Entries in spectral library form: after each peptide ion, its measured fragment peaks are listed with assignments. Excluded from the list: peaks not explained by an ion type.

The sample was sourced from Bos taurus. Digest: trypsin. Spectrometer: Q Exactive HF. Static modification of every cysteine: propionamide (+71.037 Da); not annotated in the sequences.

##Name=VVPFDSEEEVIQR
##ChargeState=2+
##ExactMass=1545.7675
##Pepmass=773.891
       Product m/z relative abundance              label
          120.0809              0.267         immonium F
          171.1490              0.485                a2+
          175.1192              0.260                y1+
          199.1442              0.144                b2+
          217.1336              0.720          int PF-CO
          245.1278              0.291             int PF
          303.1777              0.158                y2+
          360.1551              0.447            int PFD
          416.2607              0.213                y3+
          515.3305              0.146                y4+
          576.2288              0.083          int PFDSE
          644.3692              0.149                y5+
          665.8198              0.095          y11-H2O++
          666.3156              0.143          y11-NH3++
          674.8210              1.000              y11++
          902.4562              0.155                y7+
          989.4933              0.431                y8+
         1104.5135              0.806                y9+
         1251.5886              0.382               y10+
         1348.6240              0.338               y11+
Confidence in the match: confident, 99%